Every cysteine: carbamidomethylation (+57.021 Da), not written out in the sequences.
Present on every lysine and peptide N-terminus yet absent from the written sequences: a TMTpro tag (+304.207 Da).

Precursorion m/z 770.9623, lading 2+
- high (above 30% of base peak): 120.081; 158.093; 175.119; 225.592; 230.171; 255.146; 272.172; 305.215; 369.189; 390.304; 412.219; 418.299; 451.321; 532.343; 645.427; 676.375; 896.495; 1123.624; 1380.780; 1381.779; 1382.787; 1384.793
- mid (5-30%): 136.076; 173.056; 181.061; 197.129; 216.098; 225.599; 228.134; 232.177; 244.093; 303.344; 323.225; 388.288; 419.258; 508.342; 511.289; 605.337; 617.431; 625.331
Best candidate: LNIPVSQVNPR
Assignment confidence: 99%
Close rivals: none
PTMs: only the fixed ones
Calculated mass: 1539.9058 Da
Explained intensity: 54%
Bonds covered: 5 of 10
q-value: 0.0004
Neutral mass: 1539.910 Da
Peak assignments: 532.343 b2, 305.215 intact tag, 175.119 y1, 896.495 y8, 272.172 y2, 645.427 b3, 418.299 b1, 255.146 y2-NH3, 390.304 a1, 1123.624 y10, 369.189 y3-NH3, 412.219 internal-PVSQ, 158.093 y1-NH3, 617.431 a3, 625.331 internal-PVSQVN, 197.129 internal-PV, 511.289 internal-PVSQV, 216.098 internal-SQ, 228.134 internal-NI

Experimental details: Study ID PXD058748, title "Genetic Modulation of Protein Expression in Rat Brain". Species sampled: Rattus norvegicus. The sample: material: whole brain. Cleavage enzyme: trypsin. Data were collected with HCD fragmentation on Orbitrap Fusion.